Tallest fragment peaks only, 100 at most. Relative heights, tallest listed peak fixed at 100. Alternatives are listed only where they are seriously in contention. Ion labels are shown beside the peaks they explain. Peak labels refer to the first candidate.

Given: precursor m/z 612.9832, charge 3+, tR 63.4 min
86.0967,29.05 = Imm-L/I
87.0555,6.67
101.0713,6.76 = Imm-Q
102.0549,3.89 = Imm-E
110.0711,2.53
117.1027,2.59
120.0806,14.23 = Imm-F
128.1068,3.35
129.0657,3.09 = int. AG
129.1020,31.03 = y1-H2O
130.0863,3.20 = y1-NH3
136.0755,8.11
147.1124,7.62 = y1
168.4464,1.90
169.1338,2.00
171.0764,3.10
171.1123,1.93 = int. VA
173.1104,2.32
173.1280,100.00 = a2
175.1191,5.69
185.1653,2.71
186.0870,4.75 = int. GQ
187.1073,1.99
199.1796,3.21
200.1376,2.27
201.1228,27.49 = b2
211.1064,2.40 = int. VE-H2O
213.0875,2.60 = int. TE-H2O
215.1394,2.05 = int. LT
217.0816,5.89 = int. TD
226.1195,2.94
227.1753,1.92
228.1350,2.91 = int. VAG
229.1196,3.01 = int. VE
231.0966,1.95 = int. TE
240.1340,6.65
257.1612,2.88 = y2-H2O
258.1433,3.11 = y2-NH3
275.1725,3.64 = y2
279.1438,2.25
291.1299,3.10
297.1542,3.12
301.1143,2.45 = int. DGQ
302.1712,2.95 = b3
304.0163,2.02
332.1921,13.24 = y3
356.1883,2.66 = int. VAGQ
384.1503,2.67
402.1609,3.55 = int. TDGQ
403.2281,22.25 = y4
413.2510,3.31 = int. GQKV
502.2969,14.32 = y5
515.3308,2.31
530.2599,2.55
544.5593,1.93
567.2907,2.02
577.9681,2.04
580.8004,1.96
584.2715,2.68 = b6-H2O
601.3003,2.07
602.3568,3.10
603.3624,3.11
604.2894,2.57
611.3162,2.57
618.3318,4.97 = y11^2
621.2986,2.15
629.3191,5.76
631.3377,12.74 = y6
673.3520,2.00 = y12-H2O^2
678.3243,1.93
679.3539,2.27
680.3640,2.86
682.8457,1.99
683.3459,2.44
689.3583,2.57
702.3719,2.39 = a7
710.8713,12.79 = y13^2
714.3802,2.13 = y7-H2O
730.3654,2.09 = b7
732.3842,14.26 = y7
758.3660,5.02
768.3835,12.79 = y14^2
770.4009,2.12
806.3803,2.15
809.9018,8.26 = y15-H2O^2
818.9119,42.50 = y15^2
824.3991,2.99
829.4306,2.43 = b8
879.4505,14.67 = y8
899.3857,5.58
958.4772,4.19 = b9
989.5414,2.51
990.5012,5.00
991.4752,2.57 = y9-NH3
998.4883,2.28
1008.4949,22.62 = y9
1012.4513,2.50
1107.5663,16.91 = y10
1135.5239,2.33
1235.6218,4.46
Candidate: SLTDGQKVEFTEVAGQK
Confidence: 99%
Modified residues: none; Formula: C79H129N21O29; Theoretical neutral mass: 1835.9265 Da; Precursor error: +0.7 ppm; Backbone bonds with an ion: 14 of 16; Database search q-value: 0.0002; Measured neutral mass: 1835.928 Da; Residues the ladder does not order: S1-L2, G5-Q6

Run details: Gill proteins extracted in SDT buffer and digested with trypsin by FASP; 800 ng of peptides separated on a 75 cm C18 column with a 140 min gradient; Q Exactive HF data-dependent top-15 HCD acquisition. Recorded for this sample: organism: Loripes orbiculatus with symbionts (Candidatus Thiodiazotropha taylori, Shewanella sp.); material: gill tissue; setting: intertidal seagrass sediment. Protease: trypsin. Precursors were fragmented using HCD; instrument: Q Exactive HF.